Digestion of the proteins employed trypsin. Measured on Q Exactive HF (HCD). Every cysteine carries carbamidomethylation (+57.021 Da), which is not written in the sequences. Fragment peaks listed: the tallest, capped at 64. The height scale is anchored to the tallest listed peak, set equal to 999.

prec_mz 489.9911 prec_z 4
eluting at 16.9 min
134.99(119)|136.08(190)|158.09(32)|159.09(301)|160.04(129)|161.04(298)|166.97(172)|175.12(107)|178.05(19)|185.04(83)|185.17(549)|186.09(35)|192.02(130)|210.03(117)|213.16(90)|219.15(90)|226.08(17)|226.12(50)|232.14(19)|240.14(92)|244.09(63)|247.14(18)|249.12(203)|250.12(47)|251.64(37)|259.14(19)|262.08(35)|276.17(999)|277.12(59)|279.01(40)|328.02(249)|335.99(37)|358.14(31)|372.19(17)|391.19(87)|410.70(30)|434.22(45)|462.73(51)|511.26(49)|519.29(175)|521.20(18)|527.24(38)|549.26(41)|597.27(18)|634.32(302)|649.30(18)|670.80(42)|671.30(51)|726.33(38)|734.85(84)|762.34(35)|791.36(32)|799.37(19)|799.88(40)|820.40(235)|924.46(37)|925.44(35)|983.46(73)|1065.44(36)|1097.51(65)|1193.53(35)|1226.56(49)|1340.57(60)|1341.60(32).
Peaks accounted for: 175.12 = y1 | 276.17 = y2 | 391.19 = y3 | 519.29 = y4 | 634.32 = y5 | 820.40 = y6 | 410.70 = y6++ | 983.46 = y7 | 1097.51 = y8 | 549.26 = y8++ | 1226.56 = y9 | 670.80 = y10++ | 734.85 = y11++ | 799.37 = y12++ | 213.16 = b2 | 158.09 = y1-NH3 | 259.14 = y2-NH3 | 251.64 = y4-NH3++ | 726.33 = y11-NH3++ | 185.17 = a2 | 219.15 = internal VF-CO | 226.08 = internal NE-H2O | 244.09 = internal NE | 247.14 = internal VF | 249.12 = internal FE-CO | 277.12 = internal FE | 358.14 = internal NEN | 372.19 = internal EKN | 521.20 = internal NENY | 136.08 = imm. Y | 159.09 = imm. W | 671.30 = y10++ isotope
Possible peptides:
1) LVFEKNENYWDKDTR - high
Elemental formula: C88H129N23O28
Error: -1.2 ppm
Bond coverage: 13 of 14
Neutral mass: 1955.935 Da
Order not shown by the fragments: L1-V2